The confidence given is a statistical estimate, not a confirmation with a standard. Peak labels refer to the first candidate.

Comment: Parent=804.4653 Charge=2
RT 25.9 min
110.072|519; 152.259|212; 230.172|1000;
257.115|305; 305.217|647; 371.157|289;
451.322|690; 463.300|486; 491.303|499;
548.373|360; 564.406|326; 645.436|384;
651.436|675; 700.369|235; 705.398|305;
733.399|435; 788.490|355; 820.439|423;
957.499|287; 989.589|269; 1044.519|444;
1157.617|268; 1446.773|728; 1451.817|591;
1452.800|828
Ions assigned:
ion	m/z
y1	451.322
y2	564.406
y3	651.436
y4	788.490
y6	989.589
b1	491.303
b3	733.399
b4	820.439
b5	957.499
b6	1044.519
b7	1157.617
a1	463.300
a3	705.398
H immonium	110.072
whole tag	305.217
Top hit: [TMTpro]-WQNSHSIK[TMTpro]
P(correct): 99%
Precursor mass error: +5.2 ppm
Backbone bonds with an ion: 7 of 7
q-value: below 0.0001
Measured neutral mass: 1606.916 Da

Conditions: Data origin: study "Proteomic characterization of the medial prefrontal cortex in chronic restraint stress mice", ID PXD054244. Sample: Mus musculus. The sample: material: medial prefrontal cortex. The protease used was trypsin. The peptides were measured on Orbitrap Fusion Lumos.